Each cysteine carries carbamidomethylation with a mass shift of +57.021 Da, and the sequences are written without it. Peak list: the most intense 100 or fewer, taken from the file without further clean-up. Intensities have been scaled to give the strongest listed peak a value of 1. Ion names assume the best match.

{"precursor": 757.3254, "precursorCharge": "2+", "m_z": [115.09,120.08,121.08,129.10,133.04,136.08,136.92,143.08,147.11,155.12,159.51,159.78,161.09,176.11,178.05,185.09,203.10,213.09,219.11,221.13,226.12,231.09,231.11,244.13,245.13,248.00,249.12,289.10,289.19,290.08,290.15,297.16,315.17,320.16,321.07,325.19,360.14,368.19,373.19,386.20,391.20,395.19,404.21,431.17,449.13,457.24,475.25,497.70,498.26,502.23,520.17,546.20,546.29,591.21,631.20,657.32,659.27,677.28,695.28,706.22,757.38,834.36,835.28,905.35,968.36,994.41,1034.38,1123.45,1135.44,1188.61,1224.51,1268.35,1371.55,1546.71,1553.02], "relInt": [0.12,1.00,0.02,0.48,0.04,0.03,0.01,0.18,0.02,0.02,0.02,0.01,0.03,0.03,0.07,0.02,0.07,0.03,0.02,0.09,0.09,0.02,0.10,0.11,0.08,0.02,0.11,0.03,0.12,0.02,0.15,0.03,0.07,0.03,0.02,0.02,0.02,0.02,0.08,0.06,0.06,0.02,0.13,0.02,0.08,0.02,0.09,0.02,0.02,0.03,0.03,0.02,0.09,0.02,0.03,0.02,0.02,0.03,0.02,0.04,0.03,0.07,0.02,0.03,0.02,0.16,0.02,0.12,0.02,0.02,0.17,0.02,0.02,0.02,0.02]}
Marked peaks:
a(2) 115.09
immonium F 120.08
immonium F isotope 121.08
immonium C(cam) 133.04
b(2) 143.08
y(2) 161.09
int(AF) 219.11
int(FT-CO) 221.13
int(FT-H2O) 231.11
int(DK) 244.13
int(FT) 249.12
int(CQ) 289.10
y(3) 289.19
int(EC) 290.08
b(3) 290.15
int(ADK) 315.17
int(AFT) 320.16
int(CC) 321.07
b(4)-H2O 373.19
y(4)-H2O 386.20
b(4) 391.20
y(4) 404.21
int(CCQ) 449.13
y(5)-H2O 457.24
y(5) 475.25
y(9)++ 497.70
b(5)-H2O 502.23
int(CCQA) 520.17
y(6) 546.29
y(7)-NH3 657.32
b(12)++ 677.28
b(8) 968.36
y(9) 994.41
y(10) 1123.45
y(11) 1224.51
y(12) 1371.55
Candidate sequences:
1) AAFTECCQAADKAA 99%
Elemental formula: C61H96N18O23S2 | Error: +1.7 ppm | Explained intensity: 69% | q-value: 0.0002 | Species: Homo sapiens | Observed mass: 1512.636 Da | Peptide ends: one end was not made by the enzyme | Order not shown by the fragments: C6-Q8

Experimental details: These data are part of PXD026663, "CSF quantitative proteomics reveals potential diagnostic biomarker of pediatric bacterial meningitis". The sample comes from Homo sapiens. Conditions of this sample: material: cerebrospinal fluid. Protein digestion was performed with trypsin. MS/MS acquired on Q Exactive. Multiply charged fragments may be listed at their singly charged m/z, since the data were charge-deconvoluted.